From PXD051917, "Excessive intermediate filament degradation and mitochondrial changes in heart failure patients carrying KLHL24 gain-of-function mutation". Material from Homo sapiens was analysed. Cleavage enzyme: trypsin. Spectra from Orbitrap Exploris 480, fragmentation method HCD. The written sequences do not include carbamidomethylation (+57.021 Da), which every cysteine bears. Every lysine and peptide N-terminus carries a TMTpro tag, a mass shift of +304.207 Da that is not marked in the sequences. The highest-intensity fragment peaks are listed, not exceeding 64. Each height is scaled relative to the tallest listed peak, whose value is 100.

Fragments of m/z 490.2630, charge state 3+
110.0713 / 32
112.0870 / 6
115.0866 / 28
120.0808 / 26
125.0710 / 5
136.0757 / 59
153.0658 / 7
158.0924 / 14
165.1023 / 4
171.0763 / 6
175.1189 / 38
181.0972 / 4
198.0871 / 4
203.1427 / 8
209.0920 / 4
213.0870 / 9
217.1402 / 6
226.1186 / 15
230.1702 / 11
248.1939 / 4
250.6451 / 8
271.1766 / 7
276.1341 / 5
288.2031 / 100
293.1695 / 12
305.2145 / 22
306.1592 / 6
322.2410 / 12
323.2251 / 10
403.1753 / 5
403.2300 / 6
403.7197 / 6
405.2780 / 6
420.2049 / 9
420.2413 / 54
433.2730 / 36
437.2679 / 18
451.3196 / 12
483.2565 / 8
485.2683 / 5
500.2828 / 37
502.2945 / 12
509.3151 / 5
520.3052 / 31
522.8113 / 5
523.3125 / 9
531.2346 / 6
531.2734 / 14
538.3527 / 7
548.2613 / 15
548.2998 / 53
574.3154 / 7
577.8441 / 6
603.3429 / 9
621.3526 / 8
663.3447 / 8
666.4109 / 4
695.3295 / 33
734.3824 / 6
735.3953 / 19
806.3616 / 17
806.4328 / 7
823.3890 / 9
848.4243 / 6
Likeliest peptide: QSTNAYPDLR (firm, 99%)
PTMs: only the fixed ones
Formula: C57[13C]7H102N16[15N]2O21
Calculated monoisotopic mass: 1467.7642 Da
Error: +2.0 ppm
Share of listed intensity explained: 48%
Cleavages seen: 9 of 9
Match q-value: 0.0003
Precursor neutral mass: 1467.767 Da
Order not shown by the fragments: none
Annotated peaks:
y(1)+ 175.1189
y(2)+ 288.2031
y(3)+ 403.2300
y(4)+ 500.2828
y(4)++ 250.6451
y(5)+ 663.3447
y(6)+ 734.3824
y(7)+ 848.4243
b(1)+ 433.2730
b(2)+ 520.3052
b(3)+ 621.3526
b(4)+ 735.3953
b(5)+ 806.4328
y(1)-NH3+ 158.0924
y(2)-NH3+ 271.1766
y(4)-NH3+ 483.2565
b(2)-H2O+ 502.2945
b(3)-H2O+ 603.3429
a(1)+ 405.2780
internal PD 213.0870
R-NH3 immonium 112.0870
Y immonium 136.0757
cleaved tag 305.2145
Probably co-isolated: DQPQFQNMR (3+, m/z 489.92): y(2)+ 306.1592, y(3)+ 420.2049, y(4)+ 548.2613, b(2)+ 548.2998, y(5)+ 695.3295, y(6)+ 823.3890